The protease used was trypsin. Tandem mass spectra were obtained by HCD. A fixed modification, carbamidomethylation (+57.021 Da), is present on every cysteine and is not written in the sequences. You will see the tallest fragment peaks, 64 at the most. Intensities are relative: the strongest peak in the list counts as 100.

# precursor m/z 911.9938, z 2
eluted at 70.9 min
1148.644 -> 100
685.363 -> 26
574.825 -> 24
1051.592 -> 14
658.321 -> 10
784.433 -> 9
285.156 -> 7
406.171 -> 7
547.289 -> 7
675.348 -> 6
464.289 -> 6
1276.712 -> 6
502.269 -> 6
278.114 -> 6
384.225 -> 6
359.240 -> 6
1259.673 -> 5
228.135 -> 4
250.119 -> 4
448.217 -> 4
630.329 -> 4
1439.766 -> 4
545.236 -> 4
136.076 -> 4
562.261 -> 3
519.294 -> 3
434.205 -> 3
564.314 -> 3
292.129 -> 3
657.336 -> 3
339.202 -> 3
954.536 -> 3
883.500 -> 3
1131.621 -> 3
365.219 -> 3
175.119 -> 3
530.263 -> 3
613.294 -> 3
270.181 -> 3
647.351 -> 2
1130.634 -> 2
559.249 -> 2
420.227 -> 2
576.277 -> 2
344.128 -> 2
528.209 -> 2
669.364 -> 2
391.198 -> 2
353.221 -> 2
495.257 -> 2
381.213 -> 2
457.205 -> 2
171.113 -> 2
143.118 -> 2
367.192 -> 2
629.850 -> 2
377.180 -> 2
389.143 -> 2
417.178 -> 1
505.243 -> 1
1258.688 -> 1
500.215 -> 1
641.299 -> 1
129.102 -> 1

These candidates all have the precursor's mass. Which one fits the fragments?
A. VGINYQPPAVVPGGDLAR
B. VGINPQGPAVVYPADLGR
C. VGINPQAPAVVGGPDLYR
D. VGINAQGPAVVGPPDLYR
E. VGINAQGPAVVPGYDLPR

A fits best.

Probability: 0.99
What each peak is: 1148.644 -> y12; 685.363 -> y7; 574.825 -> y12++; 1051.592 -> y11; 658.321 -> b6-NH3; 784.433 -> y8; 285.156 -> int GIN; 406.171 -> int NYQ; 547.289 -> b5; 675.348 -> b6; 464.289 -> int PPAVV; 1276.712 -> y13; 278.114 -> int NY; 384.225 -> b4; 359.240 -> y3; 1259.673 -> y13-NH3; 228.135 -> int IN; 250.119 -> int NY-CO; 448.217 -> int GINY; 1439.766 -> y14; 136.076 -> Imm-Y; 519.294 -> a5; 292.129 -> int YQ; 657.336 -> b6-H2O; 954.536 -> y10; 883.500 -> y9; 1131.621 -> y12-NH3; 365.219 -> int PPAV; 175.119 -> y1; 530.263 -> b5-NH3; 270.181 -> b3; 647.351 -> a6; 1130.634 -> y12-H2O; 391.198 -> int INY; 353.221 -> int VVPG; 171.113 -> int GI; 143.118 -> int GI-CO; 629.850 -> y13-H2O++; 1258.688 -> y13-H2O; 129.102 -> a2